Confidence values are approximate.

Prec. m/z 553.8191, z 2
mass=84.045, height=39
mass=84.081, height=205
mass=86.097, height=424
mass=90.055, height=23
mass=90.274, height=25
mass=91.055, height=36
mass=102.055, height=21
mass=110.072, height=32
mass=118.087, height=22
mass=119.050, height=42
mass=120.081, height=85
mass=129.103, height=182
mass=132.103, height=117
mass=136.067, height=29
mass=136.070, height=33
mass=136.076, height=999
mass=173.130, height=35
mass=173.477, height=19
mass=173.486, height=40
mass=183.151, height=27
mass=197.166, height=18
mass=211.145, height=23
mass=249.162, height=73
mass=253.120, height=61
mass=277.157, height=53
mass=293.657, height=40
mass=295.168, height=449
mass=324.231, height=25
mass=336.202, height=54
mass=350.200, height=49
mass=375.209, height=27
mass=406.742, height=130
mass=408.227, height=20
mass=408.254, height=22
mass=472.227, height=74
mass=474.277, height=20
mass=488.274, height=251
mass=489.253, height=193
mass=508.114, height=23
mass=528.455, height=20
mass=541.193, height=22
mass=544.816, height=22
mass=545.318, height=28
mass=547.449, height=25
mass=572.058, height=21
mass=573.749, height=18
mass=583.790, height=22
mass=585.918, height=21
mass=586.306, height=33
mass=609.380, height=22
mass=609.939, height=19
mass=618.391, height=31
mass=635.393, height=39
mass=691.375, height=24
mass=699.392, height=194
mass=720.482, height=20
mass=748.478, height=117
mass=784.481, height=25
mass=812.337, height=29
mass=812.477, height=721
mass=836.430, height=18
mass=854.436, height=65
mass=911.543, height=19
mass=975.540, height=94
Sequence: KM[Oxidation]VNPLLYL
Probability correct: 99%
PTMs: oxidation on M2
Monoisotopic mass: 1105.6206 Da
Intensity explained: 78%
Bond coverage: 6 of 8
Observed mass: 1105.624 Da
Order taken from the database: K1-V3
Identified fragments:
mass=84.045, height=39 "unknown"
mass=84.081, height=205 "Imm-K-NH3"
mass=86.097, height=424 "Imm-L/I"
mass=90.055, height=23 "unknown"
mass=90.274, height=25 "unknown"
mass=91.055, height=36 "unknown"
mass=102.055, height=21 "unknown"
mass=110.072, height=32 "unknown"
mass=118.087, height=22 "unknown"
mass=119.050, height=42 "unknown"
mass=120.081, height=85 "unknown"
mass=129.103, height=182 "unknown"
mass=132.103, height=117 "y1"
mass=136.067, height=29 "unknown"
mass=136.070, height=33 "unknown"
mass=136.076, height=999 "Imm-Y"
mass=173.130, height=35 "unknown"
mass=173.477, height=19 "unknown"
mass=173.486, height=40 "unknown"
mass=183.151, height=27 "int(PL-CO)"
mass=197.166, height=18 "unknown"
mass=211.145, height=23 "int(PL)"
mass=249.162, height=73 "unknown"
mass=253.120, height=61 "unknown"
mass=277.157, height=53 "y2-H2O"
mass=293.657, height=40 "b5++"
mass=295.168, height=449 "y2"
mass=324.231, height=25 "int(PLL)"
mass=336.202, height=54 "unknown"
mass=350.200, height=49 "b6++"
mass=375.209, height=27 "b3"
mass=406.742, height=130 "b7++"
mass=408.227, height=20 "unknown"
mass=408.254, height=22 "y3"
mass=472.227, height=74 "b4-NH3"
mass=474.277, height=20 "unknown"
mass=488.274, height=251 "b8++"
mass=489.253, height=193 "b4"
mass=508.114, height=23 "unknown"
mass=528.455, height=20 "unknown"
mass=541.193, height=22 "unknown"
mass=544.816, height=22 "p-H2O++"
mass=545.318, height=28 "p-H2O++ isotope"
mass=547.449, height=25 "unknown"
mass=572.058, height=21 "unknown"
mass=573.749, height=18 "unknown"
mass=583.790, height=22 "unknown"
mass=585.918, height=21 "unknown"
mass=586.306, height=33 "b5"
mass=609.380, height=22 "unknown"
mass=609.939, height=19 "unknown"
mass=618.391, height=31 "y5"
mass=635.393, height=39 "b6-CH4SO"
mass=691.375, height=24 "unknown"
mass=699.392, height=194 "b6"
mass=720.482, height=20 "unknown"
mass=748.478, height=117 "b7-CH4SO"
mass=784.481, height=25 "a7"
mass=812.337, height=29 "unknown"
mass=812.477, height=721 "b7"
mass=836.430, height=18 "unknown"
mass=854.436, height=65 "unknown"
mass=911.543, height=19 "b8-CH4SO"
mass=975.540, height=94 "b8"

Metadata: The sample was obtained from Homo sapiens. Sample details: run type: fraction series; strain: SK-N-MC expressing HLA-A*02:01; material: cells; health: Ewing sarcoma; treatment: interferon gamma; dose: 100 IU/mL; time: 24 h; extract: HLA class I peptides (bb7.2 immunoprecipitation); fraction: 3. Measurement was carried out with no protease digestion. The peptide ions were fragmented by HCD; the mass spectrometer was Orbitrap Fusion.